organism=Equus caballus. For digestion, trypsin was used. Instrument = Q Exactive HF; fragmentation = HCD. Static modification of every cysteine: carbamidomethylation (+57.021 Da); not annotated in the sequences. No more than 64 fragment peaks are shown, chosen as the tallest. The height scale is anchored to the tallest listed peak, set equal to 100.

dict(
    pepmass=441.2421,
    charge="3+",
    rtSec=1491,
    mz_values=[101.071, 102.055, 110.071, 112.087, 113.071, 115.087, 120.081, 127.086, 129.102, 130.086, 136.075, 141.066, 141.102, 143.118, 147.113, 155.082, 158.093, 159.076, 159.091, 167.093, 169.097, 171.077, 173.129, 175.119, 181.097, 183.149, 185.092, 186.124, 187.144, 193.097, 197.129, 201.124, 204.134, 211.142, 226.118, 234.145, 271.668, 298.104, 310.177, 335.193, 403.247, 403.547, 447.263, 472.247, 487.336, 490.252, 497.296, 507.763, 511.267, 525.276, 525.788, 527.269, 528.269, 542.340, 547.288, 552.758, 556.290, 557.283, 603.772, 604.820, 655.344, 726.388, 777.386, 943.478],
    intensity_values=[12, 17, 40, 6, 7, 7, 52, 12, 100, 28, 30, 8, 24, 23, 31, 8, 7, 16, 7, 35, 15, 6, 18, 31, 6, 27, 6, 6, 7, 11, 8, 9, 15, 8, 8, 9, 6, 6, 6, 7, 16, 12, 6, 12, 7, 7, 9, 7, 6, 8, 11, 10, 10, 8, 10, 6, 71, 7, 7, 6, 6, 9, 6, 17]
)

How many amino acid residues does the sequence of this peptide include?
Length: 12 residues.

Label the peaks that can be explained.
147.113: y1 | 234.145: y2 | 335.193: y3 | 943.478: y8 | 472.247: y8++ | 507.763: y9++ | 556.290: y10++ | 604.820: y11++ | 403.547: y11+++ | 211.142: b2 | 129.102: y1-H2O | 130.086: y1-NH3 | 159.091: y3-H2O++ | 547.288: y10-H2O++ | 183.149: a2 | 102.055: imm. E | 112.087: imm. R-NH3

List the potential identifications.
LPPAPRPEETSK
Chance of being right: 0.99